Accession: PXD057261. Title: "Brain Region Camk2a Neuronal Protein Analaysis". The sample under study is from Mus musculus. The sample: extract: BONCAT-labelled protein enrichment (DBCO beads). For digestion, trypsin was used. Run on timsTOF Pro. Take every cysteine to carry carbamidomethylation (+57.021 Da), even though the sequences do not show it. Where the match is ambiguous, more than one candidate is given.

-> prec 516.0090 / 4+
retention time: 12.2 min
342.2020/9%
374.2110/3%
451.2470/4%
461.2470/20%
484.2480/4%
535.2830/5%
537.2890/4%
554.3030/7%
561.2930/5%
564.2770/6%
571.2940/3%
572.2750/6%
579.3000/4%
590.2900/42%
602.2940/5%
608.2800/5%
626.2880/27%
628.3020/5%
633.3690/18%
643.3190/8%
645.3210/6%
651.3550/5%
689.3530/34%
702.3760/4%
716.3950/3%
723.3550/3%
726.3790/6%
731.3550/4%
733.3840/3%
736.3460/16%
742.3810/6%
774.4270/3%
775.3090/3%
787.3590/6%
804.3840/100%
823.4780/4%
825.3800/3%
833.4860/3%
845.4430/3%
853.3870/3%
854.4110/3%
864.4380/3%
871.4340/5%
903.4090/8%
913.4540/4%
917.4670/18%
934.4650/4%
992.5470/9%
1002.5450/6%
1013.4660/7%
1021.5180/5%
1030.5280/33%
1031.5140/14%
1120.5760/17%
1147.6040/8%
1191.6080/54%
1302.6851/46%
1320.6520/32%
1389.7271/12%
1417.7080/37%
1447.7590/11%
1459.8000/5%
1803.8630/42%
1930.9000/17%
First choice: IGQIDKM[Oxidation]VENLLPGFY[Phospho]K
P(correct): 30%
Also possible: none
Neutral mass: 2060.007 Da
Identified fragments: y6 at 804.3840, y7 at 917.4670, y8 at 1031.5140, y13(2+) at 825.3800, b8(2+) at 451.2470, b9 at 1030.5280, y6-17 at 787.3590, y9-17(2+) at 572.2750, y16-17 at 1930.9000, b10-17(2+) at 564.2770, a9 at 1002.5450